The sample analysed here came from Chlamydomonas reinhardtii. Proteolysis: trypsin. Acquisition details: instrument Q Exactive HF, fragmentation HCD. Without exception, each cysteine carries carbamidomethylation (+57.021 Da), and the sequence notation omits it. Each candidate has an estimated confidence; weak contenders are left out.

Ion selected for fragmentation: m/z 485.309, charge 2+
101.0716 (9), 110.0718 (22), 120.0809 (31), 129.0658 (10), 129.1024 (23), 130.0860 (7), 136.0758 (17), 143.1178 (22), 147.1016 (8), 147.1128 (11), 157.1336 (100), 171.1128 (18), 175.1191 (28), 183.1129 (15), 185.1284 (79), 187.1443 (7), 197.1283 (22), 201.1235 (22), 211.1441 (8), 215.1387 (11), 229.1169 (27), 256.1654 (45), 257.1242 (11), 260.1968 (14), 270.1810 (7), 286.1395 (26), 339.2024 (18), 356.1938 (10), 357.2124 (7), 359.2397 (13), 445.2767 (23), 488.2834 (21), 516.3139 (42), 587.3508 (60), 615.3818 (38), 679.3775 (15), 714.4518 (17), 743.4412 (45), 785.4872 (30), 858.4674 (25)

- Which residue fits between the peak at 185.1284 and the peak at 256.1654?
  Measured gap 71.0370 versus residue mass 71.0371: a match to alanine (A).

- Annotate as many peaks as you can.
  147.1128 = y1, 260.1968 = y2, 445.2767 = y4, 516.3139 = y5, 615.3818 = y6, 714.4518 = y7, 785.4872 = y8, 185.1284 = b2, 256.1654 = b3, 129.1024 = y1-H2O, 130.0860 = y1-NH3, 157.1336 = a2, 129.0658 = internal AG, 143.1178 = internal AV-CO, 171.1128 = internal AV, 257.1242 = internal AGQ, 270.1810 = internal AVV, 356.1938 = internal VAGQ, 101.0716 = imm Q

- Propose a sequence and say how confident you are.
  ALAVVAGQLK (confidence 99%)
Apparently also in the isolation window: LDGVVEIAR [z=2] - 175.1191 = y1, 229.1169 = b2, 286.1395 = b3, 359.2397 = y3, 488.2834 = y4, 587.3508 = y5, 743.4412 = y7, 858.4674 = y8